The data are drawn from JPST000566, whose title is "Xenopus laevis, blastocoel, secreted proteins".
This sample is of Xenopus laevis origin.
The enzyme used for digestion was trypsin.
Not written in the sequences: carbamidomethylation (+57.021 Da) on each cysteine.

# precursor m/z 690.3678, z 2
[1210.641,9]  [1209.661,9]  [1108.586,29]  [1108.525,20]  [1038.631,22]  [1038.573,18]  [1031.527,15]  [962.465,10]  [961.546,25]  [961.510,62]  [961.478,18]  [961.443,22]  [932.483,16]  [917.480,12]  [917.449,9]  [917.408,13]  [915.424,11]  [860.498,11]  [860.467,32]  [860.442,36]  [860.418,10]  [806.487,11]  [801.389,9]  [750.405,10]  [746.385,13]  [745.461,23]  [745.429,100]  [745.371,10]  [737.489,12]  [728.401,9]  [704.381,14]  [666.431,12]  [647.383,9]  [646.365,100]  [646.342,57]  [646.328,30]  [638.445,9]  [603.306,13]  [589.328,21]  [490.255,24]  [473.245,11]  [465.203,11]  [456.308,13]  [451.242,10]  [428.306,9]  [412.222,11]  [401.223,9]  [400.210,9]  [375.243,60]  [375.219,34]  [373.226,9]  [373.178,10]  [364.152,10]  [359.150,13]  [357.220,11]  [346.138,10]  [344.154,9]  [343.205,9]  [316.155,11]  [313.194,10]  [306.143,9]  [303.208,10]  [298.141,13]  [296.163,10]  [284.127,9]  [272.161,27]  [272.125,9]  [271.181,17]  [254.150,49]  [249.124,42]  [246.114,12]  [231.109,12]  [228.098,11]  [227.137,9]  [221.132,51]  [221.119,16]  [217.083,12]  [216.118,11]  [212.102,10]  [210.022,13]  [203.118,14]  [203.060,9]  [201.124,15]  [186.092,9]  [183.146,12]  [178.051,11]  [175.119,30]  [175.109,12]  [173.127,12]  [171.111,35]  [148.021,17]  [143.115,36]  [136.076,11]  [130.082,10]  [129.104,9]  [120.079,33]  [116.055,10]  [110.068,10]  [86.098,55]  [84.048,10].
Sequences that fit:
#1 GLTFTDVGVDSIR (prob. 0.99)
Mods: none
Monoisotopic mass: 1378.7092 Da
Precursor mass error: +8.5 ppm
Explained intensity: 42%
Peaks accounted for:
| m/z | ion |
|---|---|
| 175.119 | y1 |
| 375.243 | y3 |
| 490.255 | y4 |
| 589.328 | y5 |
| 646.342 | y6 |
| 745.429 | y7 |
| 373.226 | y7²⁺ |
| 860.442 | y8 |
| 961.510 | y9 |
| 1108.586 | y10 |
| 171.111 | b2 |
| 272.161 | b3 |
| 271.181 | y2-NH3 |
| 357.220 | y3-H2O |
| 473.245 | y4-NH3 |
| 728.401 | y7-NH3 |
| 254.150 | b3-H2O |
| 401.223 | b4-H2O |
| 143.115 | a2 |
| 272.125 | int DVG |
| 298.141 | int TDV-H2O |
| 316.155 | int TDV |
| 346.138 | int FTD-H2O |
| 364.152 | int FTD |
| 373.178 | int TDVG |
| 465.203 | int TFTD |
| 86.098 | immonium L/I |
| 120.079 | immonium F |